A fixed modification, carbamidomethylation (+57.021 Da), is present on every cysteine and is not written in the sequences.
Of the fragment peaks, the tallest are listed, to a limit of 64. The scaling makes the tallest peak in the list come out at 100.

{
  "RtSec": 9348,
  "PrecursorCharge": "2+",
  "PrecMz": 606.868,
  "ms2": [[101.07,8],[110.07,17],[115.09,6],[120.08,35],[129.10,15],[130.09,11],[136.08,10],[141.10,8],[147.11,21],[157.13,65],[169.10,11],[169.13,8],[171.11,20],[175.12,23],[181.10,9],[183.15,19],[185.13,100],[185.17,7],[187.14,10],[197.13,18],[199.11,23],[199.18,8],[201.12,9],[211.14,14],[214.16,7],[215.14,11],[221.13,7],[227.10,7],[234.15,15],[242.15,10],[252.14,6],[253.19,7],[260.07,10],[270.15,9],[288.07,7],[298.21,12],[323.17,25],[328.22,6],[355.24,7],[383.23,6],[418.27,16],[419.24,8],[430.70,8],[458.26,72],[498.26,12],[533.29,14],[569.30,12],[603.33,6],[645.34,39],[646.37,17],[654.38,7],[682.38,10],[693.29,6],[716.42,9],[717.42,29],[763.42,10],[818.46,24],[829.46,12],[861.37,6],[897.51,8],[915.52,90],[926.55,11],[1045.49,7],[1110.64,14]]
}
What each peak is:
m/z 129.10: y_1-H2O
m/z 130.09: y_1-NH3
m/z 147.11: y_1
m/z 157.13: a_2
m/z 171.11: int. PT-CO
m/z 181.10: int. PT-H2O
m/z 183.15: int. IP-CO
m/z 185.13: b_2
m/z 199.11: int. PT
m/z 201.12: int. LS
m/z 211.14: int. IP
m/z 234.15: y_2
m/z 252.14: int. PTA-H2O
m/z 270.15: int. PTA
m/z 298.21: b_3
m/z 383.23: int. IPTA
m/z 418.27: y_4
m/z 458.26: y_9²⁺
m/z 498.26: int. PTALD
m/z 533.29: y_5
m/z 569.30: int. PTALDA
m/z 717.42: y_7
m/z 818.46: y_8
m/z 897.51: y_9-H2O
m/z 915.52: y_9
Candidates:
#1 ALIPTALDALSK (prob. 70%)
#2 ALLPTALDALSK (prob. 25%)
Leucine and isoleucine cannot be told apart here.

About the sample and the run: This one is from Homo sapiens. The sample: method: Q Exactive, LC-MS/MS. Ion dissociation was performed by HCD.